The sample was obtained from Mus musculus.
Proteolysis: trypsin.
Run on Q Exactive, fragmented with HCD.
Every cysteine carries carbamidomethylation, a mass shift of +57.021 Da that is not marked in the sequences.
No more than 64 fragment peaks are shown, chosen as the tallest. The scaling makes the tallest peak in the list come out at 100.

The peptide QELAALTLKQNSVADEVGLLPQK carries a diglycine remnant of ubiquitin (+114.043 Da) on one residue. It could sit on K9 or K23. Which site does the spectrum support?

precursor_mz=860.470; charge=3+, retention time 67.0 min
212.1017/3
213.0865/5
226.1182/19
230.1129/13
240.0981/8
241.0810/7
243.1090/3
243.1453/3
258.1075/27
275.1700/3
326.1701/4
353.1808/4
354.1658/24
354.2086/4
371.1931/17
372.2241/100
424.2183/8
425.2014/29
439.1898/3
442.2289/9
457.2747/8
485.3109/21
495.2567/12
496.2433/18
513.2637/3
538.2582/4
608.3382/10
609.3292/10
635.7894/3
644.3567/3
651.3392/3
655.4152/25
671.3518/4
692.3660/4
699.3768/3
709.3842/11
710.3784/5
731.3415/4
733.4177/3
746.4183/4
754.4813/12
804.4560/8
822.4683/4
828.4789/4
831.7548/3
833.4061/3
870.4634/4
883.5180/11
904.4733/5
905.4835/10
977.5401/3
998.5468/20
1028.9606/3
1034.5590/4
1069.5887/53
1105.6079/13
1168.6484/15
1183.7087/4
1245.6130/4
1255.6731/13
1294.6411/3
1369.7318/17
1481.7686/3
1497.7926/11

It is K9, and not K23, that fits y3 at 372.2241, y4 at 485.3109 and y6 at 655.4152. Modification site K9, peptide QELAALTLK(gg)QNSVADEVGLLPQK.

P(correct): 0.99
Peaks accounted for:
internal-PQ: 226.1182
a2: 230.1129
b2-H2O: 240.0981
b2-NH3: 241.0810
internal-QN: 243.1090
b2: 258.1075
y2: 275.1700
b3-H2O: 353.1808
b3-NH3: 354.1658
b3: 371.1931
y3: 372.2241
b4-H2O: 424.2183
b4-NH3: 425.2014
b4: 442.2289
internal-TLK(gg): 457.2747
y4: 485.3109
b5-H2O: 495.2567
b5-NH3: 496.2433
b5: 513.2637
b6-H2O: 608.3382
b6-NH3: 609.3292
y6: 655.4152
b7-H2O: 709.3842
b7-NH3: 710.3784
y7: 754.4813
b8-H2O: 822.4683
y15++: 870.4634
y8: 883.5180
b16-H2O++: 904.4733
y17++: 977.5401
y9: 998.5468
y10: 1069.5887
y11: 1168.6484
y12: 1255.6731
y13: 1369.7318
y14: 1497.7926